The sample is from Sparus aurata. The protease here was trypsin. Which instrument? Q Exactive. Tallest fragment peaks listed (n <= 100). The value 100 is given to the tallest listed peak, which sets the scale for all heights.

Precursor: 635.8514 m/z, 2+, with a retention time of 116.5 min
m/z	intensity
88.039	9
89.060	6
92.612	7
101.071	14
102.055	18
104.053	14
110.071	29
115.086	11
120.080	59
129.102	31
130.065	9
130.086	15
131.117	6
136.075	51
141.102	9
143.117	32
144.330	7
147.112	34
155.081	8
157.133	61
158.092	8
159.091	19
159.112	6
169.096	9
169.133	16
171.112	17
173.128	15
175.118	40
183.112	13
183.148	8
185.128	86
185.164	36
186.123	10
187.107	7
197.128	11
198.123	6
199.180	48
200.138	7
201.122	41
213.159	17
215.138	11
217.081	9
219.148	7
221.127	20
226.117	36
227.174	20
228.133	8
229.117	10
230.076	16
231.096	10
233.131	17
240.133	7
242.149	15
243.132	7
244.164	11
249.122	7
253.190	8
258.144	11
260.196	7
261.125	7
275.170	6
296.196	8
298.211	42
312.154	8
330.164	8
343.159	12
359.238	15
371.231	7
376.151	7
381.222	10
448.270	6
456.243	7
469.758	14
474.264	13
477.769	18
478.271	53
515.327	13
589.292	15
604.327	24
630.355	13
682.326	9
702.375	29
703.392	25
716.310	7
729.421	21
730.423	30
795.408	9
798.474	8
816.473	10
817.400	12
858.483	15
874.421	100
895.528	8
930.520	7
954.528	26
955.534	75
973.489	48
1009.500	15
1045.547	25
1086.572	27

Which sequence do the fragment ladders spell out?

The precursor is at m/z 635.8514, its charge is 2+, and its neutral mass is 1269.688 Da.

y series read C-terminus first; origin at water plus a proton (19.018):
y1 175.118: +156.100 = R
y3 359.238: +184.120 = a mass that would fit A + L/I
y4 474.264: +115.026 = D
y5 589.292: +115.028 = D
y6 702.375: +113.083 = L/I
y7 817.400: +115.025 = D
y8 874.421: +57.021 = G
y9 973.489: +99.068 = V
y10 1086.572: +113.083 = L/I
From the last y ion up to MH+: 184.12 = a mass that would fit A + L/I

With a proton (1.007) as the starting point, the b ladder from the N-terminus reads:
b2 185.128: +184.121 = a mass that would fit A + L/I
b3 298.211: +113.083 = L/I

The steps fix <184.121>LVGDLDD<184.120>R, where a mass stands for residues that they leave open. Read L as L or I.

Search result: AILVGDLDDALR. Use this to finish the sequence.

AI weighs 184.121, for the gap of 184.121.
AL weighs 184.121, for the gap of 184.120.
Peptide mass: 1269.693 Da (calculated).

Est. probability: 0.99
Peaks accounted for: 175.118 (y1) | 359.238 (y3) | 474.264 (y4) | 589.292 (y5) | 702.375 (y6) | 817.400 (y7) | 874.421 (y8) | 973.489 (y9) | 1086.572 (y10) | 185.128 (b2) | 298.211 (b3) | 158.092 (y1-NH3) | 157.133 (a2) | 88.039 (imm D)
Another precursor seems to contribute: ISIPQVDLNLR, charge 2, m/z 634.37; its peaks: 201.122 (b2) | 515.327 (y4) | 630.355 (y5) | 729.421 (y6) | 954.528 (y8)